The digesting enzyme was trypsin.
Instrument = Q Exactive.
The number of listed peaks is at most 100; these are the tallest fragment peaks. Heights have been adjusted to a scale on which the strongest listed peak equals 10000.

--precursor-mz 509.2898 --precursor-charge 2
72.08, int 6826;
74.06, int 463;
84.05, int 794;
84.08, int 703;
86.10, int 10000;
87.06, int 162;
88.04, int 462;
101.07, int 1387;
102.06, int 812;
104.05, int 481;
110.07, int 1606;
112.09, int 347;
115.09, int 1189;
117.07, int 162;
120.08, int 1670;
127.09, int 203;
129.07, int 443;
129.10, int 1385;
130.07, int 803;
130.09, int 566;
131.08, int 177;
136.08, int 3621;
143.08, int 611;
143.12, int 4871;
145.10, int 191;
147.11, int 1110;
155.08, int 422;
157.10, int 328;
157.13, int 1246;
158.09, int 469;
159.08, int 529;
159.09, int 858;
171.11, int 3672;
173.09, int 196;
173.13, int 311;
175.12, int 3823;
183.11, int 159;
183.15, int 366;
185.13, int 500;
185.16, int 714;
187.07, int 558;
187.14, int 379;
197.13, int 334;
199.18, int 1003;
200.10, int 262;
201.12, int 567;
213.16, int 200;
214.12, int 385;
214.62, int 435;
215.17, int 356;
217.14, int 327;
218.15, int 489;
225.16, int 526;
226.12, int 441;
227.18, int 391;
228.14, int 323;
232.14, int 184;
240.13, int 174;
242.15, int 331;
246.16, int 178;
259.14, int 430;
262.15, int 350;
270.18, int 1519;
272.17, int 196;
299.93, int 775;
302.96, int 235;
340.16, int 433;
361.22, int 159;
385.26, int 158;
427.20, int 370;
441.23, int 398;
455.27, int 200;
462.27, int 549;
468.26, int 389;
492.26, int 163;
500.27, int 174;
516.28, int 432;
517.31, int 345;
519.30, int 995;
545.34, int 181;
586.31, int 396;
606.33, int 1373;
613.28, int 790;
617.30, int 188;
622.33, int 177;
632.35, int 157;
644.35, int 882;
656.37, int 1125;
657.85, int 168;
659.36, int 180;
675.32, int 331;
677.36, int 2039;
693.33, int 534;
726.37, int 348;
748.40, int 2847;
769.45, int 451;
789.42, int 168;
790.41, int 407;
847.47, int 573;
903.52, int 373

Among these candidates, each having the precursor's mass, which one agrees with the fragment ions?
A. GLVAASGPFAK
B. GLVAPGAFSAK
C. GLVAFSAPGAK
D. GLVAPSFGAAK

A fits best.

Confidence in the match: 99%
Assignments: 86.10: immonium L/I | 72.08: immonium V | 143.12: a(2) | 171.11: b(2) | 748.40: y(8) | 677.36: y(7) | 120.08: immonium F | 270.18: b(3) | 129.10: y(1)-H2O | 606.33: y(6) | 115.09: internal AA-CO | 147.11: y(1) | 519.30: y(5) | 185.16: internal LV-CO | 84.08: immonium K-NH3 | 143.08: internal AA | 847.47: y(9) | 201.12: y(2)-NH3 | 130.09: y(1)-NH3 | 462.27: y(4) | 159.08: internal AS | 218.15: y(2) | 155.08: internal GP | 242.15: internal VAA | 127.09: internal GP-CO | 213.16: internal LV | 131.08: internal AS-CO